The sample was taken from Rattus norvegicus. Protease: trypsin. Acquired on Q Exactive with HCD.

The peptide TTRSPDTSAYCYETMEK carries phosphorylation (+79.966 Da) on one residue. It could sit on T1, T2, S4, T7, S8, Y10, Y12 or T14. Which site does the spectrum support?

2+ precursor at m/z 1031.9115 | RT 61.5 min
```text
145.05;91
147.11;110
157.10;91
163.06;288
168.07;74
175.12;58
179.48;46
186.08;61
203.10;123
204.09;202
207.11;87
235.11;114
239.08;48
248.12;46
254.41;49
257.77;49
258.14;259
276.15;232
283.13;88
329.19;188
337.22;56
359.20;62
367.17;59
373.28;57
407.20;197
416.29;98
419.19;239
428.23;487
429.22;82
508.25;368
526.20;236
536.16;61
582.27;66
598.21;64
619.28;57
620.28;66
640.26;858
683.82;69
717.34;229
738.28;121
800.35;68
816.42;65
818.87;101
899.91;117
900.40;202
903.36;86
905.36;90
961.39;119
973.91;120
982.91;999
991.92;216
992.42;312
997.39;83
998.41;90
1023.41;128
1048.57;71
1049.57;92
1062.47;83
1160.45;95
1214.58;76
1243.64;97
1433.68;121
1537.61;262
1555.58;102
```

With the modification at S4, the peptide reads TTRS(ph)PDTSAYCYETMEK. S4 fits b2 at 203.10 and b3 at 359.20; the alternative, T2, fails to. Localization to S4 is in line with b2 at 203.10 and b3 at 359.20; localization to T1 is not. When tested against b4 at 526.20, b6 at 738.28 and y13 at 1537.61, the placement at S4 holds and the placement at T7 does not.

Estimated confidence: confident, 99%
Fragment annotation:
| m/z | ion |
|---|---|
| 147.11 | y1 |
| 203.10 | b2 |
| 207.11 | internal AY-CO |
| 235.11 | internal AY |
| 258.14 | y2-H2O |
| 276.15 | y2 |
| 359.20 | b3 |
| 407.20 | y3 |
| 428.23 | b4-H3PO4 |
| 508.25 | y4 |
| 526.20 | b4 |
| 619.28 | y5-H2O |
| 738.28 | b6 |
| 800.35 | y6 |
| 903.36 | y7 |
| 982.91 | prec-H3PO4++ |
| 997.39 | b9 |
| 1023.41 | prec-NH3++ |
| 1062.47 | b10-H3PO4 |
| 1160.45 | b10 |
| 1537.61 | y13 |
| 1555.58 | b13 |